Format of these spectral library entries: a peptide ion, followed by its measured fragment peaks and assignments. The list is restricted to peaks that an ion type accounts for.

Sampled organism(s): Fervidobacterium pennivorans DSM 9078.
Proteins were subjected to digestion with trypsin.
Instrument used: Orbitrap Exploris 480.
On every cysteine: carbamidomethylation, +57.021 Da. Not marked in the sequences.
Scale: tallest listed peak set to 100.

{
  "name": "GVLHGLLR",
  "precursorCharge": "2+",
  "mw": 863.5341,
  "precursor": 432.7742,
  "msms": [[129.1022, 90, "a2"], [143.1179, 11, "internal GL-CO"], [157.0967, 21, "b2"], [158.0912, 8, "y1-NH3"], [171.1129, 6, "internal GL"], [175.1189, 45, "y1"], [195.0879, 5, "internal HG"], [223.1557, 9, "internal LH-CO"], [251.1503, 14, "internal LH"], [270.1797, 3, "b3"], [271.1765, 7, "y2-NH3"], [288.2040, 4, "y2"], [298.1873, 100, "y5^2"], [308.1711, 6, "internal LHG"], [354.7296, 24, "y6^2"], [379.2469, 7, "a4"], [401.2874, 5, "y3"], [407.2419, 5, "b4"], [421.2572, 6, "internal LHGL"], [441.2847, 4, "y4-NH3"], [458.3084, 95, "y4"], [577.3482, 3, "b6"], [578.3430, 6, "y5-NH3"], [595.3672, 78, "y5"], [708.4507, 37, "y6"]]
}
Certainty: firm